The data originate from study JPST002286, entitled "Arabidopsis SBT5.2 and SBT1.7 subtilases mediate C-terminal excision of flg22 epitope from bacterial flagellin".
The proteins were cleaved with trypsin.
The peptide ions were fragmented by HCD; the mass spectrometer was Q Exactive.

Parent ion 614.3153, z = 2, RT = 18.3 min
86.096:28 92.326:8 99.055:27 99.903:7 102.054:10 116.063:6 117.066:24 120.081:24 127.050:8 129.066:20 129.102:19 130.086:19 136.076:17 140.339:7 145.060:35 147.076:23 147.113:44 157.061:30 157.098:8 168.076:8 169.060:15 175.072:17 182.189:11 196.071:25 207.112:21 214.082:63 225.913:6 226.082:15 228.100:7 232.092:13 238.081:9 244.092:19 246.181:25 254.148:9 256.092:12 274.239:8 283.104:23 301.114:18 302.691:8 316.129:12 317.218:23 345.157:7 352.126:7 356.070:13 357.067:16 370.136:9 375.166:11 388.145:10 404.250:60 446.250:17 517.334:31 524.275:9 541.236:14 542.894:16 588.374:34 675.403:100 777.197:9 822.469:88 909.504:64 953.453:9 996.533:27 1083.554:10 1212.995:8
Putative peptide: GSSSSFSAISAVK - firm, 99%
Modifications: none | Chemical formula: C52H86N14O20 | Theoretical neutral mass: 1226.6143 Da | Precursor error: +1.4 ppm | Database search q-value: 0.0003
Marked peaks: 147.113 = y(1); 246.181 = y(2); 317.218 = y(3); 404.250 = y(4); 517.334 = y(5); 588.374 = y(6); 675.403 = y(7); 822.469 = y(8); 909.504 = y(9); 996.533 = y(10); 145.060 = b(2); 232.092 = b(3); 129.102 = y(1)-H2O; 130.086 = y(1)-NH3; 446.250 = y(9)-H2O^2; 127.050 = b(2)-H2O; 214.082 = b(3)-H2O; 301.114 = b(4)-H2O; 388.145 = b(5)-H2O; 117.066 = a(2); 147.076 = internal SS-CO; 157.061 = internal SS-H2O; 175.072 = internal SS; 86.096 = immonium L/I; 120.081 = immonium F